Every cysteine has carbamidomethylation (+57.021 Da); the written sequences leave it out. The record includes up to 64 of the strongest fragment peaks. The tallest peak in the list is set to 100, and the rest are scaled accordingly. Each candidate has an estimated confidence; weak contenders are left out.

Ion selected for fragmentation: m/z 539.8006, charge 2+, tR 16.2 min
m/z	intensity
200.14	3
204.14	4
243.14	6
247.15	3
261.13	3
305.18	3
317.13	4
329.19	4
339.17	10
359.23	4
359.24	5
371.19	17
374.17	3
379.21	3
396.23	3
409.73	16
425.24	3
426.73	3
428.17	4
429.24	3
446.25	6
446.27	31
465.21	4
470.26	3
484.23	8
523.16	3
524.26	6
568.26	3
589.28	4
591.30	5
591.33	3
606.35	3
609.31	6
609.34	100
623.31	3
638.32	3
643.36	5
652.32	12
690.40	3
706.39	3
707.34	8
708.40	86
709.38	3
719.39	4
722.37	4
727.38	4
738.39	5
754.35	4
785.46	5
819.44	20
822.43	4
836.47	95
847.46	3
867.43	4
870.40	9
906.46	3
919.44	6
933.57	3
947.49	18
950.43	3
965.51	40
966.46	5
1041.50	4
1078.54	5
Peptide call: IEQVYSIAR
Posterior probability: 0.99
Monoisotopic mass: 1077.5819 Da | Precursor mass error: +4.4 ppm | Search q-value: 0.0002 | From protein: 60S ribosomal protein L12, putative (PBANKA_1231800, A0A509AQS2) | Organism: Plasmodium berghei | Observed mass: 1077.587 Da
Matched peaks: {"609.34": "y5", "836.47": "y7", "708.40": "y6", "965.51": "y8", "446.27": "y4", "819.44": "y7-17", "947.49": "y8-18", "371.19": "b3", "409.73": "y7-18^2", "243.14": "b2", "359.24": "y3", "470.26": "b4", "591.33": "y5-18", "690.40": "y6-18", "305.18": "y5^2", "429.24": "y4-17"}

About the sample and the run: Cleavage enzyme: trypsin. The peptides were measured on timsTOF Pro.